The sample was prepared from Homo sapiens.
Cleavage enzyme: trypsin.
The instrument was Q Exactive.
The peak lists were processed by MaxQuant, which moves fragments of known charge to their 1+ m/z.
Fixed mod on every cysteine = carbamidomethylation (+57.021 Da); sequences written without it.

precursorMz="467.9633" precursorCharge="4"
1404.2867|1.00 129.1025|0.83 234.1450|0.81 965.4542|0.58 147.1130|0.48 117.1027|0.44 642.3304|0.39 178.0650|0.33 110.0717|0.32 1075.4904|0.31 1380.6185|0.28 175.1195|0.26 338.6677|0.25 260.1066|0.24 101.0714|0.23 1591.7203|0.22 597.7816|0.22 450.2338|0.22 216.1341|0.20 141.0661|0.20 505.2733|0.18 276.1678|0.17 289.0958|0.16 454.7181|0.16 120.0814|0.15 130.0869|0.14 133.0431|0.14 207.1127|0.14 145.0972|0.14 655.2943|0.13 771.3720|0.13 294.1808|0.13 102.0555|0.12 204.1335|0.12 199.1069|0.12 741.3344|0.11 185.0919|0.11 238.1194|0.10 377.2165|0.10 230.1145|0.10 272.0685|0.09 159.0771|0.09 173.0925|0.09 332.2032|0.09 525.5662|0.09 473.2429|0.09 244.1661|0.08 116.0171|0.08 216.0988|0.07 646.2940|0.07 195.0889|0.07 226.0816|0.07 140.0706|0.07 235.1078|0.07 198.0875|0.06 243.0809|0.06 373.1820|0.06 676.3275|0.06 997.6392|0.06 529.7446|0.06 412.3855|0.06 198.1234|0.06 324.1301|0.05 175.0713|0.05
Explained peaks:
Imm-Q	101.0714
Imm-E	102.0555
Imm-H	110.0717
Imm-C(cam)	133.0431
y1	175.1195
b2	260.1066
y2	276.1678
GHE internal	324.1301
y3	377.2165
y7²⁺	454.7181
y4	505.2733
y10²⁺	597.7816
y5	642.3304
y11-H2O²⁺	646.2940
y11²⁺	655.2943
y13²⁺	741.3344
y6	771.3720
y8	965.4542
y9-H2O	1075.4904
y12	1380.6185
y14-H2O	1591.7203
Match: VCQTADTQGHEHQTTR [99%]
Modified residues: only the fixed ones; Chemical formula: C73H117N27O29S; Precursor mass error: +0.5 ppm; Backbone bonds with an ion: 13 of 15; Protein: Zinc finger protein Rlf (RLF, Q13129); Position in protein: 1493-1508; Taxon: Homo sapiens; Measured neutral mass: 1867.824 Da; Order not shown by the fragments: V1-C2, T7-Q8